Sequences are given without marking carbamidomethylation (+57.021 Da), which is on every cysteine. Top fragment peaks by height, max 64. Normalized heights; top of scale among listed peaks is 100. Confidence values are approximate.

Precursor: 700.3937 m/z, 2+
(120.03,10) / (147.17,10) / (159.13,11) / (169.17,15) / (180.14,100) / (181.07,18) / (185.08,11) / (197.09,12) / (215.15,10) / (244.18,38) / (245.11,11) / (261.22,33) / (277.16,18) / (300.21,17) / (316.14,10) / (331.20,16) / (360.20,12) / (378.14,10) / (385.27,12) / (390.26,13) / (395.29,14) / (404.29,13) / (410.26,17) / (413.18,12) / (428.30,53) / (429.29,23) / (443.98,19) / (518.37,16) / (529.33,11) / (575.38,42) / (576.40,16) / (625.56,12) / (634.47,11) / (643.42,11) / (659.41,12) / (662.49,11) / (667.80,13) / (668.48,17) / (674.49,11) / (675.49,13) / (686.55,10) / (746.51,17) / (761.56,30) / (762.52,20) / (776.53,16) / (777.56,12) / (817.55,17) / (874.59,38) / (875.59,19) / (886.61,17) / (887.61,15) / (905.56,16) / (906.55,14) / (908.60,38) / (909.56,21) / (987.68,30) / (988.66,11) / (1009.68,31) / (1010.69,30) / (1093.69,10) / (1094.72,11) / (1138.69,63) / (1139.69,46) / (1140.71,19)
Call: ELGLLGAASAIEQK
Confidence: near certain, 99%
Formula: C61H106N16O21
Calculated mass: 1398.7718 Da
Precursor error: +0.7 ppm
Matched intensity: 18%
Taxon: Toxoplasma gondii
Precursor neutral mass: 1398.773 Da
Annotation:
| m/z | ion |
|---|---|
| 874.59 | y9 |
| 987.68 | y10 |
| 875.59 | y9 M+1 |
| 300.21 | b3 |
| 817.55 | y8 |
| 746.51 | y7 |
| 395.29 | b4-H2O |
| 675.49 | y6 |
| 404.29 | y3 |
| 413.18 | b4 |
| 385.27 | a4 |
| 988.66 | y10 M+1 |
| 215.15 | a2 |
| 147.17 | y1 |

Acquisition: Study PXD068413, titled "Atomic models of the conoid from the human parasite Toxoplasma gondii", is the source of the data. Sampled organism(s): Toxoplasma gondii. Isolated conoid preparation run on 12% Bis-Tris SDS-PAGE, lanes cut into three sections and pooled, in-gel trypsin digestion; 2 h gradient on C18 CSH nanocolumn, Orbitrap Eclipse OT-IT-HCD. enzyme=trypsin. Acquired on Orbitrap Eclipse. Fragments were measured at unit resolution, so match them within 0.5 m/z.